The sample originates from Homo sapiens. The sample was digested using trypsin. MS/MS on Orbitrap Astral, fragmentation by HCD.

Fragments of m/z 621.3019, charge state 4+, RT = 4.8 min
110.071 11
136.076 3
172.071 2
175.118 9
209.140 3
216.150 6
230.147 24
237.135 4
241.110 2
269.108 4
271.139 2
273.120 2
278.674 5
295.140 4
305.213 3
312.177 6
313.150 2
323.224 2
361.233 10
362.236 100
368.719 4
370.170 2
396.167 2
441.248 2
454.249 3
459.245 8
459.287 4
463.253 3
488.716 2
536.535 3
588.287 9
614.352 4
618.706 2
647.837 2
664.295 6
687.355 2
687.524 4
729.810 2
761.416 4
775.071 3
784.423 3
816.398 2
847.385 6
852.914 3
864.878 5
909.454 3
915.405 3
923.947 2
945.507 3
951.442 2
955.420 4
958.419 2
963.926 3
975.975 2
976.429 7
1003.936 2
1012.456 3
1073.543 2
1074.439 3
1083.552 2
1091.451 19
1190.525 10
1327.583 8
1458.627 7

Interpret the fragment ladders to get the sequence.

The neutral mass of the precursor (m/z 621.3019, 4+) is 2481.178 Da.

y ladder as read from the C-terminus, with water plus a proton (19.018) as the base:
y1 175.118: +156.100 = R
y2 312.177: +137.059 = H
y3 459.245: +147.068 = F
y4 588.287: +129.042 = E
y5 687.355: +99.068 = V
y6 847.385: +160.030 = C(+57.02)
y7 976.429: +129.044 = E
y8 1091.451: +115.022 = D
y9 1190.525: +99.074 = V
y10 1327.583: +137.058 = H
y11 1458.627: +131.044 = M
Taking the last y ion from MH+ leaves 1023.56 = unidentified residues

b ions in order from the N-terminus, measured from a proton (1.007):
b1 362.236: +361.229 = G with the terminal +304.21
b2 459.287: +97.051 = P

The complement of y 1458.627 lies 565.28 from b 459.287: unidentified residues

That gives [TMTpro]-GP(565.28 Da)MHVDEC[Carbamidomethyl]VEFHR; these steps do not settle the rest.

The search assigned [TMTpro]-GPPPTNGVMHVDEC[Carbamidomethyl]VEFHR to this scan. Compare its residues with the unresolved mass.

PPTNGV weighs 565.286, for the gap of 565.28.
The peptide's calculated mass is 2481.185 Da.

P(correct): 99%
Peak annotations: 175.118 is y1 +R | 312.177 is y2 +H | 459.245 is y3 +F | 588.287 is y4 +E | 687.355 is y5 +V | 847.385 is y6 +C[Carbamidomethyl] | 976.429 is y7 +E | 488.716 is y7 2+ | 1091.451 is y8 +D | 1190.525 is y9 +V | 1327.583 is y10 +H | 664.295 is y10 2+ | 1458.627 is y11 +M | 729.810 is y11 2+ | 864.878 is y14 2+ +NGV | 915.405 is y15 2+ +T | 963.926 is y16 2+ +P | 1012.456 is y17 2+ +P | 362.236 is b1 +[TMTpro]-G | 459.287 is b2 +P | 958.419 is y7-H2O | 1074.439 is y8-NH3 | 955.420 is y16-NH3 2+ | 1003.936 is y17-NH3 2+ | 172.071 is internal-NG | 209.140 is internal-HV-CO | 237.135 is internal-HV | 241.110 is internal-MH-CO | 269.108 is internal-MH | 271.139 is internal-NGV | 273.120 is internal-TNG | 295.140 is internal-PTN-H2O | 313.150 is internal-PTN | 370.170 is internal-PTNG | 110.071 is H immonium | 305.213 is intact tag